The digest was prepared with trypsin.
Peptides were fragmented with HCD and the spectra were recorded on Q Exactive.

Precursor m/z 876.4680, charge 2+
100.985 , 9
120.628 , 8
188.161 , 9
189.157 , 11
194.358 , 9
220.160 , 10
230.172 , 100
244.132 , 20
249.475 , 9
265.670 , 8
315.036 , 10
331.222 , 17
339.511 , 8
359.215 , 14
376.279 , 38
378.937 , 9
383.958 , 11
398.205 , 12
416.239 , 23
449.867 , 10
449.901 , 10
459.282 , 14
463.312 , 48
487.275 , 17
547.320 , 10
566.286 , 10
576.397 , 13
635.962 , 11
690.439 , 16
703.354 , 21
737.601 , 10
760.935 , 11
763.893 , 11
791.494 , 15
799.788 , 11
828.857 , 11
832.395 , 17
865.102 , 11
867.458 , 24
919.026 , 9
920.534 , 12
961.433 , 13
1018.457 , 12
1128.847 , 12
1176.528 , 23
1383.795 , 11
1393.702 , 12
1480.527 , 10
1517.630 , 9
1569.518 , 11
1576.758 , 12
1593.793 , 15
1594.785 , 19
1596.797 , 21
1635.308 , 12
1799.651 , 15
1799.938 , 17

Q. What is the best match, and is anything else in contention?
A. (+229.16)-EGASEEETNLSK(+229.16) - 99%

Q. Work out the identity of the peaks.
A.
m/z 376.279: y1+
m/z 463.312: y2+
m/z 576.397: y3+
m/z 690.439: y4+
m/z 791.494: y5+
m/z 920.534: y6+
m/z 1393.702: y11+
m/z 359.215: b1+
m/z 416.239: b2+
m/z 487.275: b3+
m/z 703.354: b5+
m/z 832.395: b6+
m/z 961.433: b7+
m/z 1176.528: b9+
m/z 331.222: a1+
m/z 459.282: a3+
m/z 867.458: precursor-H2O++
m/z 230.172: intact tag

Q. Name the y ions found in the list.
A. y1, y2, y3, y4, y5, y6 and y11.